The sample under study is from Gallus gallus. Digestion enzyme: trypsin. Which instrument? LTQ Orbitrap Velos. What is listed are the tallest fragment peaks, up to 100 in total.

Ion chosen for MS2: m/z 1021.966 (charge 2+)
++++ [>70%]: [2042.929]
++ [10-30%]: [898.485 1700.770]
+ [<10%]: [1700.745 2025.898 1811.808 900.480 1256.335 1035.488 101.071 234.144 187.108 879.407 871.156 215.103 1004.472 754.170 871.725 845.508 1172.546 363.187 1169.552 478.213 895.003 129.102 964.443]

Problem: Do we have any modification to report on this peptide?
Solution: Negative.

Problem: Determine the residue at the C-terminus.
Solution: Lysine (K).

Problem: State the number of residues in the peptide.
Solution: Length: 19 residues.

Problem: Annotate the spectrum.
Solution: 234.144 y2 +SK, 363.187 y3 +E, 478.213 y4 +D, 879.407 y8, 1035.488 y10 +GV, 1172.546 y11 +H, 1700.770 y16, 964.443 y18++ +VQ, 215.103 b2 +DV, 129.102 y1-H2O, 1811.808 y17-NH3, 187.108 a2, 2042.929 p, 101.071 imm Q

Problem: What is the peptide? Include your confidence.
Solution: DVQPESQSHGVSSQVDESK (prob. 0.99)

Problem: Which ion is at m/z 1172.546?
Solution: Peak m/z 1172.546 -> y11: the last 11 residues (HGVSSQVDESK), charge 1+.

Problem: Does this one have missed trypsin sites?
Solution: Missed cleavages: none.